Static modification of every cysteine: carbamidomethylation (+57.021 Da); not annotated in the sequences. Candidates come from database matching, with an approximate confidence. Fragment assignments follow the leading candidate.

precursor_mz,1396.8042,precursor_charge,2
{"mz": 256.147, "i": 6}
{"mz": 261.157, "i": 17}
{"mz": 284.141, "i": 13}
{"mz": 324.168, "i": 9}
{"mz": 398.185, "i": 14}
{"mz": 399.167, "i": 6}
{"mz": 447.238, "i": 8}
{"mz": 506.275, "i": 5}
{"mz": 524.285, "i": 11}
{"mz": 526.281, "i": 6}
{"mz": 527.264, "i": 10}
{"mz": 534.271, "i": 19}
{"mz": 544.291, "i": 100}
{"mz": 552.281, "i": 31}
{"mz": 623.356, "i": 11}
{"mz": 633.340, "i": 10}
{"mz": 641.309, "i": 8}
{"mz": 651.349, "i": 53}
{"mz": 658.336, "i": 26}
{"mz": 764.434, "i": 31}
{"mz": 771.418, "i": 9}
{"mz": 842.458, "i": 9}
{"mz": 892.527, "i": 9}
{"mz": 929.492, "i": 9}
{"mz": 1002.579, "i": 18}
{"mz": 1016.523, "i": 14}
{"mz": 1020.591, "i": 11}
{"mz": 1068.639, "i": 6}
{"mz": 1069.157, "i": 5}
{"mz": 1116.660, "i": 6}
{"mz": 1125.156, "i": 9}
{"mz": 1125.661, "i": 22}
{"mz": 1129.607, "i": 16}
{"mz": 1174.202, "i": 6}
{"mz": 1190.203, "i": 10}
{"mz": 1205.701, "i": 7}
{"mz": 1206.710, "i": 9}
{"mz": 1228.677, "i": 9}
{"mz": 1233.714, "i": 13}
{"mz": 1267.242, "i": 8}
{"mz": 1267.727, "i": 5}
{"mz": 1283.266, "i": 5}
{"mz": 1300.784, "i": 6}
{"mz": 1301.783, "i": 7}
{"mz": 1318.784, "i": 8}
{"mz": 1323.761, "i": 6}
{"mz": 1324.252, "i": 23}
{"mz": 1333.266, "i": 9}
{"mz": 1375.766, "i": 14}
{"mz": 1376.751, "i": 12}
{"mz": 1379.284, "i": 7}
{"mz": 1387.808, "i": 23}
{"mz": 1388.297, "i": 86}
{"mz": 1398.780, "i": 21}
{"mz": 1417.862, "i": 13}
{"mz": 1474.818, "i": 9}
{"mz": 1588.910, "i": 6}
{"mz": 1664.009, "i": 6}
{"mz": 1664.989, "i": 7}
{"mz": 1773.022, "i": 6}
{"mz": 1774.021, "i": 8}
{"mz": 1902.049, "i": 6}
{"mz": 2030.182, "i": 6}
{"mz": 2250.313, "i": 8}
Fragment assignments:
| m/z | ion |
|---|---|
| 261.157 | y2+ |
| 447.238 | y3+ |
| 544.291 | y4+ |
| 658.336 | y5+ |
| 771.418 | y6+ |
| 842.458 | y7+ |
| 929.492 | y8+ |
| 1016.523 | y9+ |
| 1129.607 | y10+ |
| 1228.677 | y11+ |
| 1474.818 | y13+ |
| 1773.022 | y16+ |
| 552.281 | b5+ |
| 651.349 | b6+ |
| 764.434 | b7+ |
| 892.527 | b8+ |
| 1020.591 | b9+ |
| 1205.701 | b11+ |
| 1318.784 | b12+ |
| 1417.862 | b13+ |
| 1664.009 | b15+ |
| 1125.156 | b21++ |
| 1323.761 | b24++ |
| 526.281 | y4-H2O+ |
| 527.264 | y4-NH3+ |
| 641.309 | y5-NH3+ |
| 534.271 | b5-H2O+ |
| 633.340 | b6-H2O+ |
| 1002.579 | b9-H2O+ |
| 1300.784 | b12-H2O+ |
| 524.285 | a5+ |
| 623.356 | a6+ |
| 1387.808 | precursor-H2O++ |
| 1388.297 | precursor-NH3++ |
| 256.147 | PW-CO internal |
| 284.141 | PW internal |
| 324.168 | VSH internal |
| 398.185 | NPW internal |
| 1125.661 | b21++ isotope |
| 1206.710 | b11+ isotope |
| 1301.783 | b12-H2O+ isotope |
| 1774.021 | y16+ isotope |
Top candidate: EVVSHVIKQGKIVFVLSSALNPWNK 0.99
Error: +6.8 ppm | Intensity explained: 78% | Species: Homo sapiens | Stretches of unproven order: E1-H5, G10-K11

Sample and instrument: Biological source: Homo sapiens. enzyme=trypsin. Spectra were acquired by HCD fragmentation.